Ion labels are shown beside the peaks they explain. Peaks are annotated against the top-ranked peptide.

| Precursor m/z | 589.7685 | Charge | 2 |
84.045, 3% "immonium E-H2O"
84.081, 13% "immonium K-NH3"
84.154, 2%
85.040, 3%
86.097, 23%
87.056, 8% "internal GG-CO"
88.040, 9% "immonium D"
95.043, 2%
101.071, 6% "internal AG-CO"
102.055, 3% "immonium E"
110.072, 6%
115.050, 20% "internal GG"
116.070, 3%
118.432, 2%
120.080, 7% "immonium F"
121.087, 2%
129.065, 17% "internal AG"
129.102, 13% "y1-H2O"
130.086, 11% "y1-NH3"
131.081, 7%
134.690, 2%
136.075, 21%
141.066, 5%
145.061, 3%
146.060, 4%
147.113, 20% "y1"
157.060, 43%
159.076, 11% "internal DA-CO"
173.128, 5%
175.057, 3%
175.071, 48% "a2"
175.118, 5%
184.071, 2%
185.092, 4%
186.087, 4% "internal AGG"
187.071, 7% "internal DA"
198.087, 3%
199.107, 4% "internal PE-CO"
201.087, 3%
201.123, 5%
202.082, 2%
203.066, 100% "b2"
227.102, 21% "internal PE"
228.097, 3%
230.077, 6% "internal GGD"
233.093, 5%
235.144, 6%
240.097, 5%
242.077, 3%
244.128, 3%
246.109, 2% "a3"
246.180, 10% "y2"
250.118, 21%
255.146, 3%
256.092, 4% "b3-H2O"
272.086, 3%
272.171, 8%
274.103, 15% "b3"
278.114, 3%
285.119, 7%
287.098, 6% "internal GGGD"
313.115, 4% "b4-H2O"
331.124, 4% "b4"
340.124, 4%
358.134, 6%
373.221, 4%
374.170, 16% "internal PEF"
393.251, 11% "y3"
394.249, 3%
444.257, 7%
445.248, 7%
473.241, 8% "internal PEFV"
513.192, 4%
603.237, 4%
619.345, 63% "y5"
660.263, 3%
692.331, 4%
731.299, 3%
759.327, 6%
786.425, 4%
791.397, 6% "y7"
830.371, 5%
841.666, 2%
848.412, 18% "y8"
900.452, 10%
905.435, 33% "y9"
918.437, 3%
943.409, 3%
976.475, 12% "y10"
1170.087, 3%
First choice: SDAGGGDPEFVK
Certainty: 99%
Alternative assignments: none
Calculated mass: 1177.5251 Da
Mass error: -2.3 ppm
Cleavages seen: 8 of 11
Protein: Troponin T isoform X4 (LOC103514096, A0A3Q0J8A6)
Protein positions: 25-36

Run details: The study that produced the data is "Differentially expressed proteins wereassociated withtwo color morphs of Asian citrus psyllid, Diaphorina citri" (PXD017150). Biological source: Diaphorina citri. Cleaved with trypsin. Run on Q Exactive.